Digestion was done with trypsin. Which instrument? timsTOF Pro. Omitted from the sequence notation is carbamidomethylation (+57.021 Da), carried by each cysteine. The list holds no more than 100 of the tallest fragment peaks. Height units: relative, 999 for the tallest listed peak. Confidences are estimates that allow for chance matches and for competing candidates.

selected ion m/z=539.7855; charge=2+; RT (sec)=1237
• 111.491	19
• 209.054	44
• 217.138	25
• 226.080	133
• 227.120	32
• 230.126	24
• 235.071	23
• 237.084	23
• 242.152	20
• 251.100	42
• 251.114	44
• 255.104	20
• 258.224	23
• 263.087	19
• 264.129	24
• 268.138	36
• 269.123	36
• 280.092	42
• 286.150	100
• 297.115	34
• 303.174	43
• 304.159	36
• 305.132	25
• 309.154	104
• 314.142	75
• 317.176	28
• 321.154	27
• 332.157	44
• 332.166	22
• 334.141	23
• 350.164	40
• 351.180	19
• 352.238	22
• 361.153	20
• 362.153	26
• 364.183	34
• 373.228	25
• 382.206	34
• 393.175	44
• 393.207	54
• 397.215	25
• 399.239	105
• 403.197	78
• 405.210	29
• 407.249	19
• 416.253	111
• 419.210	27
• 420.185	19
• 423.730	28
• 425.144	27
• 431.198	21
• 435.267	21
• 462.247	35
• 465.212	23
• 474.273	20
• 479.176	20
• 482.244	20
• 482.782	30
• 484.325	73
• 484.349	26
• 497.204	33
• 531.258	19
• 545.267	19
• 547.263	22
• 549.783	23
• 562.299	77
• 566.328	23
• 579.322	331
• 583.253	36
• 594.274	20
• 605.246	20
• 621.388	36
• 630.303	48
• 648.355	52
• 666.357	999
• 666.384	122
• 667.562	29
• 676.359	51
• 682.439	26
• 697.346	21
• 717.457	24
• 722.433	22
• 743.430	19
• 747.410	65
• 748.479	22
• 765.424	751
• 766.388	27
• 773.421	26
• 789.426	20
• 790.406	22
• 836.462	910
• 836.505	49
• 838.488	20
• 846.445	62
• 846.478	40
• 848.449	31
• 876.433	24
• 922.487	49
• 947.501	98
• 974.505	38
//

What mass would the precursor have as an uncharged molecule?
Mass (neutral) 1077.556 Da, computed as (m/z − 1.00728) × 2.

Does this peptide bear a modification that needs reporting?
Nope.

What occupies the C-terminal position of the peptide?
Arginine (R).

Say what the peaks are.
303.174 -> y2 | 579.322 -> y4 | 666.357 -> y5 | 765.424 -> y6 | 836.462 -> y7 | 314.142 -> b3 | 399.239 -> y3-NH3 | 562.299 -> y4-NH3 | 648.355 -> y5-H2O | 747.410 -> y6-H2O | 947.501 -> y8-NH3 | 226.080 -> b2-NH3 | 297.115 -> b3-NH3 | 482.244 -> b5-H2O | 286.150 -> a3 | 251.100 -> int. SY | 364.183 -> int. SYI | 405.210 -> int. YIQ

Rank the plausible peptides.
NQAVSYIQR
P(correct): 98%
Next best: -

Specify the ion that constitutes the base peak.
m/z 666.357 is labelled y5, which refers to the last 5 residues (SYIQR), charge 1+.

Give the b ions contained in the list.
b3.

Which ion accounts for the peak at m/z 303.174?
That peak, m/z 303.174, is y2: the last 2 residues (QR), charge 1+.

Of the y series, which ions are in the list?
y2, y4, y5, y6 and y7.